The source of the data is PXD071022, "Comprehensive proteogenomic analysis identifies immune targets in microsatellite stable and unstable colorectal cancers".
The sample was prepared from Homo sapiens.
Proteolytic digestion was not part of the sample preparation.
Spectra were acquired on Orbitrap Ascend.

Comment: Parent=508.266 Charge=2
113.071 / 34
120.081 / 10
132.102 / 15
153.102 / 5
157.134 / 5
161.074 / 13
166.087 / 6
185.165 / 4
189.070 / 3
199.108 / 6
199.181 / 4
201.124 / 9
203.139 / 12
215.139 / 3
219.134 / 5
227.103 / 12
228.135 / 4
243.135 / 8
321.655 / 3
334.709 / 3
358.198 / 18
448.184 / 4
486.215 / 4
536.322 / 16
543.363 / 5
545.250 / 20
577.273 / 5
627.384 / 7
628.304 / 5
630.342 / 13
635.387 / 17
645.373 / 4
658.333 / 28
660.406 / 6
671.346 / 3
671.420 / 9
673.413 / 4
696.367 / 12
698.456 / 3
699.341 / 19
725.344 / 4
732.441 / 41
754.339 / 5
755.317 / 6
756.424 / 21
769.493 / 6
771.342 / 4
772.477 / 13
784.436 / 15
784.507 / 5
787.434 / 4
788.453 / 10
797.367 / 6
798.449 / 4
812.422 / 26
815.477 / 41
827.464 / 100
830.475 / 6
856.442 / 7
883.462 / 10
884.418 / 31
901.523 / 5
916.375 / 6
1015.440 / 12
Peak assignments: [(132.102, "y1"), (358.198, "y3"), (627.384, "y5"), (756.424, "y6"), (827.464, "y7"), (189.070, "b2"), (545.250, "b5"), (658.333, "b6"), (243.135, "y2-H2O"), (161.074, "a2"), (630.342, "a6")]
First choice: GMAERIPEL (99%)
PTMs: none | Elemental formula: C43H74N12O14S | Calculated monoisotopic mass: 1014.5168 Da | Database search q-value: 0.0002 | From protein: Fatty acid CoA ligase Acsl3 (ACSL3, O95573) | Position in protein: 310-318